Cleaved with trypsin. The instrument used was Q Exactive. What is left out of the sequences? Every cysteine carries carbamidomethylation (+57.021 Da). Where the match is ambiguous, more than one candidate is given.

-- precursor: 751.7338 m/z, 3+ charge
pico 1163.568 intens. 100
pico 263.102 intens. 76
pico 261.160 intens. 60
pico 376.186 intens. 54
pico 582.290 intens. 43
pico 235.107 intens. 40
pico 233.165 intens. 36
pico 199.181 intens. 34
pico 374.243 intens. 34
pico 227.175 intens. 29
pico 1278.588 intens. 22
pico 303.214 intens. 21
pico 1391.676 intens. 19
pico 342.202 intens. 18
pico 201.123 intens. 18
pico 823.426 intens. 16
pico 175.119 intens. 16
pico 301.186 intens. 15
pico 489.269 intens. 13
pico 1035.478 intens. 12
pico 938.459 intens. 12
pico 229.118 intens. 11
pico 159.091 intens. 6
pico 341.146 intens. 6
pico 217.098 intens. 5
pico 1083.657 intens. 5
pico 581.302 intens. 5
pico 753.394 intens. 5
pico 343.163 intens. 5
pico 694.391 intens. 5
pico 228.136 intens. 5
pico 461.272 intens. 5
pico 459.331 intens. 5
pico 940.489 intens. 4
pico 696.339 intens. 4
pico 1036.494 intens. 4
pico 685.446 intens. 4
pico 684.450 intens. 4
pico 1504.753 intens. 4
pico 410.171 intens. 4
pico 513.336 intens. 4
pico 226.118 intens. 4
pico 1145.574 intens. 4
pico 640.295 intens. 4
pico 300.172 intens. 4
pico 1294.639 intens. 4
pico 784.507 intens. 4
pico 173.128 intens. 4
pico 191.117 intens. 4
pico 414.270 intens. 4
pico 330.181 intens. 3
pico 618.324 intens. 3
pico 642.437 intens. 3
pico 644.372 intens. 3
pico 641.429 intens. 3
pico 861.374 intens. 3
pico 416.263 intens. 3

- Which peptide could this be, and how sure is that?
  {"FDLIFLILDPQDELYDRK": "99%"}

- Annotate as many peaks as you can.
  1163.568 y9, 263.102 b2, 261.160 int IF, 376.186 b3, 582.290 y9²⁺, 235.107 a2, 233.165 int IF-CO, 199.181 int LI-CO, 374.243 int LIF, 227.175 int LI, 1278.588 y10, 303.214 y2, 1391.676 y11, 342.202 int DLI, 201.123 int DL-CO, 823.426 y6, 489.269 b4, 938.459 y7, 229.118 int DL, 341.146 int DPQ, 581.302 y4, 694.391 y5, 461.272 a4, 696.339 y11²⁺, 1504.753 y12, 226.118 int PQ, 1145.574 y9-H2O, 618.324 b5-H2O

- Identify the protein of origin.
  DNA replication licensing factor MCM4 (DPMN_179820, A0A9D4EHU2), residues 643 to 660.